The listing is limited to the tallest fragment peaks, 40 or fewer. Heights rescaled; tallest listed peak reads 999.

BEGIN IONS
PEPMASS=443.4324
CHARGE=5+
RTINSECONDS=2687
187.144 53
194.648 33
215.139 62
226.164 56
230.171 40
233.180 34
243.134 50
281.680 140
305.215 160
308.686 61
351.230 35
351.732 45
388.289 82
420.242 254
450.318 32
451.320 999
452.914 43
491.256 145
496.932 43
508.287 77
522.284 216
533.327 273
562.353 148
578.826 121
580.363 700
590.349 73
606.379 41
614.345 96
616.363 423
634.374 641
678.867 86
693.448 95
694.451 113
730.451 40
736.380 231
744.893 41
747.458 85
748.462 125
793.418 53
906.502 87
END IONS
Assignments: y1²⁺ at 226.164; cleaved tag at 305.215; y1 at 451.320; b9³⁺ at 452.914; b10³⁺ at 491.256; b6²⁺ at 522.284; b7²⁺ at 578.826; b8²⁺ at 614.345; b9²⁺ at 678.867; b10²⁺ at 736.380; b4 at 793.418; b5 at 906.502
Candidate: (tmtpro)-YSTHLHLAEDC(cam)MK(tmtpro)
Assignment confidence: almost certain, 99%
Close rivals: none close
Mods: a TMTpro tag on the N-terminus, carbamidomethylation on C11 and a TMTpro tag on K13
Elemental formula: C84[13C]14H155N21[15N]4O28S2
Error: -0.4 ppm
Matched intensity: 37%
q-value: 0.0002
From protein: Syntaxin-binding protein 1 (Stxbp1, O08599)
Residues whose order the peaks leave open: Y1-H4, C11-M12

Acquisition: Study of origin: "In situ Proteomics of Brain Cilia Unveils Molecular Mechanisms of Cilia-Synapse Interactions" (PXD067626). The sample comes from Mus musculus. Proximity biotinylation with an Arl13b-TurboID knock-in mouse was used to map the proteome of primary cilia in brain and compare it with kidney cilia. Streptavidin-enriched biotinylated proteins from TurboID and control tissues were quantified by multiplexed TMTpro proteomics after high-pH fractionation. Protein cleavage by trypsin. MS2 fragmentation method: HCD.